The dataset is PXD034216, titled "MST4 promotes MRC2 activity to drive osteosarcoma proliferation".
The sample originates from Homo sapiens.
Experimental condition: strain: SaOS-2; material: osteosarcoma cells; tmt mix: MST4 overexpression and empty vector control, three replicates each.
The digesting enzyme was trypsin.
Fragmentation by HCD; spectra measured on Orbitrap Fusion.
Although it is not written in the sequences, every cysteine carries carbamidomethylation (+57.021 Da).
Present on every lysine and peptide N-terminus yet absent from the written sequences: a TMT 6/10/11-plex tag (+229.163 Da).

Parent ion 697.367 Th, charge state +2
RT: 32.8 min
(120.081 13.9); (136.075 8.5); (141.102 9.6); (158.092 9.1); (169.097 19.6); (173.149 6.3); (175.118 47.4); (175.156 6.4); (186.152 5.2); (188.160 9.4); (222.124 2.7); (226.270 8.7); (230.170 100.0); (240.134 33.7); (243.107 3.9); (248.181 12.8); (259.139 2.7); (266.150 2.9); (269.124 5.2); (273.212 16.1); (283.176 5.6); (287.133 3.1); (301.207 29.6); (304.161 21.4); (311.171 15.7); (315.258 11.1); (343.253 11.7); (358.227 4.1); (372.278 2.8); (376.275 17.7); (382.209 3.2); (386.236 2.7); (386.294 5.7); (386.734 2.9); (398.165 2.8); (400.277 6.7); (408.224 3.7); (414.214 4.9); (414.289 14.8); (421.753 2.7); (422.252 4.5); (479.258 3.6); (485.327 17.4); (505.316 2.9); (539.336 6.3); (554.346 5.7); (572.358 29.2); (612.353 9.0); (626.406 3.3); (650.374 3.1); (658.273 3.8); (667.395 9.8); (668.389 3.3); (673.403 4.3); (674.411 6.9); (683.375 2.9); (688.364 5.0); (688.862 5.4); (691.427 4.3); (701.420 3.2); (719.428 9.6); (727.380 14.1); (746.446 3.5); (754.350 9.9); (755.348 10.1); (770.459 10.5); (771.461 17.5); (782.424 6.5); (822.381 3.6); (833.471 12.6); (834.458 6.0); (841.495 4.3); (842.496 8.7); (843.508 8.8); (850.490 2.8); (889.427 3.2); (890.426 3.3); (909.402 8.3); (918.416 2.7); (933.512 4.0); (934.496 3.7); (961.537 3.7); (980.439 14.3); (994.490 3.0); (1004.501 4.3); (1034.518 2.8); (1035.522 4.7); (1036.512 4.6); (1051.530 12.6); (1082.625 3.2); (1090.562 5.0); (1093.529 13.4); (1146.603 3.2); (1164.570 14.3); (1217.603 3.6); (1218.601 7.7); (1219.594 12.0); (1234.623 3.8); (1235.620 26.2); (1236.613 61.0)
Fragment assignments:
120.081,Imm-F
158.092,y1-17
175.118,y1
230.170,intact tag
273.212,a1
287.133,y2-17
301.207,b1
304.161,y2
386.294,a2
414.289,b2
485.327,b3
554.346,b4-18
572.358,b4
658.273,y5-17
688.364,parent-18^2
688.862,parent-18^2 M+1
691.427,a5
701.420,b5-18
719.428,b5
822.381,y6
833.471,b6
909.402,y7
961.537,b7
980.439,y8
1090.562,b8
1093.529,y9
Peptide candidates:
#1 ALASFNQEER (confidence 0.99)
Modifications: only the fixed ones
Calculated monoisotopic mass: 1392.7200 Da
Intensity explained: 41%
Bond coverage: 9 of 9
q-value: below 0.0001
Observed mass: 1392.719 Da